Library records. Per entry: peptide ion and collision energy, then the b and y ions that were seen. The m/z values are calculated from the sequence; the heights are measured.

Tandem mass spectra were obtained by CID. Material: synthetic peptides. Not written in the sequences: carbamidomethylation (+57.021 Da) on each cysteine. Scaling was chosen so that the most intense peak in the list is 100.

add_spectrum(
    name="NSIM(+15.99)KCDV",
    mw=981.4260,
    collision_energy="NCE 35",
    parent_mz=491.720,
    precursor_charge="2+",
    msms=[(202.082, 11, "b_2"), (233.113, 9, "y_2"), (261.123, 2, "y_4++"), (315.166, 24, "b_3"), (334.641, 8, "y_5++"), (391.183, 27, "y_6++"), (393.144, 14, "y_3"), (433.181, 100, "b_7++"), (434.699, 26, "y_7++"), (462.202, 32, "b_4"), (521.239, 21, "y_4"), (590.297, 6, "b_5"), (668.274, 70, "y_5"), (750.327, 14, "b_6"), (781.358, 45, "y_6"), (865.354, 21, "b_7"), (868.390, 3, "y_7")]
)

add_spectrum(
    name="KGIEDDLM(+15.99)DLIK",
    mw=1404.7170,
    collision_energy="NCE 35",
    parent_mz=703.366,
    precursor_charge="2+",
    msms=[(260.197, 18, "y_2"), (373.281, 45, "y_3"), (428.250, 18, "b_4"), (488.308, 9, "y_4"), (517.229, 27, "b_9++"), (543.277, 36, "b_5"), (573.771, 9, "b_10++"), (635.343, 18, "y_5"), (639.318, 18, "y_11++"), (658.304, 64, "b_6"), (748.427, 45, "y_6"), (771.388, 36, "b_7"), (863.454, 45, "y_7"), (918.424, 18, "b_8"), (978.481, 45, "y_8"), (1033.451, 100, "b_9"), (1107.524, 27, "y_9"), (1146.535, 64, "b_10"), (1220.608, 9, "y_10"), (1259.619, 73, "b_11"), (1277.629, 73, "y_11")]
)

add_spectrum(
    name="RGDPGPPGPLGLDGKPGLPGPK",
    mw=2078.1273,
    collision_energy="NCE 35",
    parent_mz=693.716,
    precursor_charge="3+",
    msms=[(213.608, 1, "b_4++"), (242.119, 2, "b_5++"), (244.166, 4, "y_2"), (284.676, 1, "y_6++"), (290.646, 2, "b_6++"), (301.187, 2, "y_3"), (329.157, 30, "b_3"), (333.203, 2, "y_7++"), (339.172, 3, "b_7++"), (367.683, 3, "b_8++"), (397.250, 3, "y_8++"), (398.240, 14, "y_4"), (416.209, 5, "b_9++"), (425.761, 5, "y_9++"), (426.210, 3, "b_4"), (472.751, 5, "b_10++"), (483.231, 19, "b_5"), (501.262, 13, "b_11++"), (511.324, 3, "y_5"), (539.816, 6, "y_11++"), (557.804, 9, "b_12++"), (568.345, 12, "y_6"), (580.284, 14, "b_6"), (615.317, 9, "b_13++"), (624.869, 5, "y_13++"), (643.828, 9, "b_14++"), (665.398, 89, "y_7"), (673.396, 18, "y_14++"), (677.337, 15, "b_7"), (701.906, 2, "y_15++"), (707.875, 4, "b_15++"), (734.358, 19, "b_8"), (750.433, 6, "y_16++"), (756.402, 5, "b_16++"), (784.913, 7, "b_17++"), (793.493, 5, "y_8"), (798.959, 15, "y_17++"), (827.470, 5, "y_18++"), (831.411, 4, "b_9"), (841.455, 7, "b_18++"), (850.515, 16, "y_9"), (875.996, 100, "y_19++"), (889.981, 6, "b_19++"), (918.492, 6, "b_20++"), (933.510, 7, "y_20++"), (944.495, 17, "b_10"), (962.020, 4, "y_21++"), (965.541, 18, "y_10"), (967.018, 15, "b_21++"), (1001.516, 11, "b_11"), (1078.625, 4, "y_11"), (1114.600, 10, "b_12"), (1135.647, 8, "y_12"), (1229.627, 11, "b_13"), (1248.731, 2, "y_13"), (1286.649, 6, "b_14"), (1345.784, 1, "y_14"), (1499.858, 2, "y_16")]
)

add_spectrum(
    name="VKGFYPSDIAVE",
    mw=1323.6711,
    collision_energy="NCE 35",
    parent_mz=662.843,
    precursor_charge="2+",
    msms=[(228.171, 2, "b_2"), (247.129, 12, "y_2"), (318.166, 5, "y_3"), (431.250, 3, "y_4"), (432.261, 7, "b_4"), (504.263, 4, "b_9++"), (539.782, 27, "b_10++"), (546.277, 1, "y_5"), (589.316, 100, "b_11++"), (595.324, 82, "b_5"), (613.309, 3, "y_11++"), (633.309, 3, "y_6"), (692.377, 3, "b_6"), (730.362, 61, "y_7"), (779.409, 3, "b_7"), (893.425, 14, "y_8"), (894.436, 13, "b_8"), (1007.520, 22, "b_9"), (1078.557, 64, "b_10"), (1097.515, 6, "y_10"), (1177.625, 31, "b_11")]
)

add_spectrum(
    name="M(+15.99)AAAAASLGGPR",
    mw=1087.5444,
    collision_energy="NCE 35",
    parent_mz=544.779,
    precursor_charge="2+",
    msms=[(175.119, 9, "y_1"), (219.080, 31, "b_2"), (272.172, 9, "y_2"), (290.117, 36, "b_3"), (329.193, 26, "y_3"), (361.154, 34, "b_4"), (364.706, 1, "y_8++"), (386.215, 34, "y_4"), (400.225, 14, "y_9++"), (432.191, 34, "b_5"), (435.743, 5, "y_10++"), (471.262, 4, "y_11++"), (499.299, 22, "y_5"), (503.228, 27, "b_6"), (586.331, 43, "y_6"), (590.260, 8, "b_7"), (657.368, 71, "y_7"), (703.344, 21, "b_8"), (728.405, 100, "y_8"), (760.366, 27, "b_9"), (799.442, 92, "y_9"), (817.387, 4, "b_10"), (870.479, 40, "y_10"), (914.440, 5, "b_11"), (941.516, 4, "y_11")]
)

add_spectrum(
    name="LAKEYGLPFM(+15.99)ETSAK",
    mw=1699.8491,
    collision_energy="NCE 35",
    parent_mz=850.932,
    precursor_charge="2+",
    msms=[(313.223, 3, "b_3"), (406.230, 3, "y_4"), (442.266, 14, "b_4"), (463.718, 2, "y_8++"), (520.260, 2, "y_9++"), (535.272, 3, "y_5"), (605.329, 15, "b_5"), (662.351, 10, "b_6"), (682.308, 2, "y_6"), (758.871, 31, "y_13++"), (775.435, 58, "b_7"), (777.879, 3, "b_14++"), (794.390, 9, "y_14++"), (829.376, 6, "y_7"), (872.488, 1, "b_8"), (926.429, 100, "y_8"), (1019.556, 2, "b_9"), (1039.513, 11, "y_9"), (1096.534, 41, "y_10"), (1166.591, 2, "b_10"), (1259.598, 38, "y_11"), (1295.634, 3, "b_11"), (1388.640, 19, "y_12"), (1396.682, 2, "b_12"), (1483.714, 2, "b_13"), (1554.751, 4, "b_14")]
)

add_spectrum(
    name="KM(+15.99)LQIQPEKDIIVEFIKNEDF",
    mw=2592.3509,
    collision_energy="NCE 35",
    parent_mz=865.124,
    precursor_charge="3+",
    msms=[(281.113, 6, "y_2"), (389.222, 3, "b_3"), (517.280, 6, "b_4"), (524.199, 9, "y_4"), (614.324, 29, "b_10++"), (630.364, 21, "b_5"), (652.294, 47, "y_5"), (670.866, 29, "b_11++"), (727.408, 68, "b_12++"), (741.380, 18, "y_12++"), (758.423, 59, "b_6"), (765.378, 38, "y_6"), (776.942, 76, "b_13++"), (805.427, 12, "y_13++"), (841.463, 53, "b_14++"), (855.476, 9, "b_7"), (912.446, 47, "y_7"), (914.997, 47, "b_15++"), (918.475, 15, "y_15++"), (971.540, 100, "b_16++"), (984.518, 15, "b_8"), (1035.587, 32, "b_17++"), (1039.046, 3, "y_17++"), (1041.489, 53, "y_8"), (1092.609, 15, "b_18++"), (1103.076, 6, "y_18++"), (1112.613, 12, "b_9"), (1140.557, 65, "y_9"), (1157.130, 68, "b_19++"), (1159.618, 9, "y_19++"), (1214.643, 97, "b_20++"), (1233.135, 53, "y_20++"), (1253.641, 29, "y_10"), (1366.725, 9, "y_11"), (1481.752, 6, "y_12")]
)

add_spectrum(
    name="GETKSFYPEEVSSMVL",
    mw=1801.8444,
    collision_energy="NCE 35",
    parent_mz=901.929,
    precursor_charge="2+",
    msms=[(362.211, 1, "y_3"), (416.214, 2, "b_4"), (455.719, 6, "b_8++"), (503.246, 1, "b_5"), (536.275, 4, "y_5"), (584.761, 2, "b_10++"), (634.296, 3, "b_11++"), (635.343, 4, "y_6"), (650.314, 12, "b_6"), (721.328, 5, "b_13++"), (758.374, 2, "y_13++"), (764.386, 3, "y_7"), (786.848, 20, "b_14++"), (808.897, 9, "y_14++"), (813.378, 100, "b_7"), (836.382, 74, "b_15++"), (873.419, 9, "y_15++"), (893.428, 2, "y_8"), (990.481, 76, "y_9"), (1039.473, 5, "b_9"), (1153.545, 16, "y_10"), (1168.516, 7, "b_10"), (1267.584, 20, "b_11"), (1300.613, 1, "y_11"), (1354.616, 4, "b_12"), (1387.645, 3, "y_12"), (1441.648, 3, "b_13"), (1572.689, 5, "b_14")]
)

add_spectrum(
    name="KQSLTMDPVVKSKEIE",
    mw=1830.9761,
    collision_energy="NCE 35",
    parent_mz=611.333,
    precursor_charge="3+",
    msms=[(257.161, 2, "b_2"), (261.145, 3, "y_2"), (345.186, 1, "b_6++"), (367.208, 2, "y_6++"), (390.187, 1, "y_3"), (402.700, 3, "b_7++"), (416.742, 5, "y_7++"), (451.226, 5, "b_8++"), (457.277, 2, "b_4"), (466.277, 2, "y_8++"), (500.760, 2, "b_9++"), (514.803, 100, "y_9++"), (518.282, 5, "y_4"), (550.294, 3, "b_10++"), (558.325, 5, "b_5"), (572.316, 6, "y_10++"), (637.837, 3, "y_11++"), (657.858, 2, "b_12++"), (688.361, 8, "y_12++"), (689.365, 4, "b_6"), (721.905, 3, "b_13++"), (733.409, 11, "y_6"), (744.903, 4, "y_13++"), (786.427, 12, "b_14++"), (788.419, 32, "y_14++"), (804.392, 66, "b_7"), (832.477, 16, "y_7"), (842.969, 56, "b_15++"), (852.448, 35, "y_15++"), (901.445, 2, "b_8"), (931.546, 2, "y_8"), (1000.513, 5, "b_9"), (1028.599, 6, "y_9"), (1099.582, 3, "b_10")]
)

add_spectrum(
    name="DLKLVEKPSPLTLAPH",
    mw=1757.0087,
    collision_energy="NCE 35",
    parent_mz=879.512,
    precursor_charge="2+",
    msms=[(253.130, 10, "y_2"), (324.167, 10, "y_3"), (357.213, 8, "b_3"), (437.251, 5, "y_4"), (462.282, 3, "b_8++"), (466.764, 5, "y_9++"), (470.297, 18, "b_4"), (530.811, 5, "y_10++"), (538.298, 10, "y_5"), (554.324, 8, "b_10++"), (569.366, 23, "b_5"), (595.332, 8, "y_11++"), (610.866, 10, "b_11++"), (644.867, 8, "y_12++"), (651.382, 21, "y_6"), (661.390, 5, "b_12++"), (698.408, 28, "b_6"), (701.409, 21, "y_13++"), (717.932, 8, "b_13++"), (748.435, 62, "y_7"), (753.451, 21, "b_14++"), (765.456, 38, "y_14++"), (801.977, 36, "b_15++"), (821.998, 62, "y_15++"), (826.503, 92, "b_7"), (835.467, 72, "y_8"), (923.556, 5, "b_8"), (932.520, 79, "y_9"), (1010.588, 13, "b_9"), (1060.615, 28, "y_10"), (1107.641, 10, "b_10"), (1189.658, 26, "y_11"), (1220.725, 8, "b_11"), (1288.726, 18, "y_12"), (1321.773, 8, "b_12"), (1401.810, 13, "y_13"), (1434.857, 18, "b_13"), (1505.894, 100, "b_14"), (1529.905, 3, "y_14"), (1602.947, 18, "b_15")]
)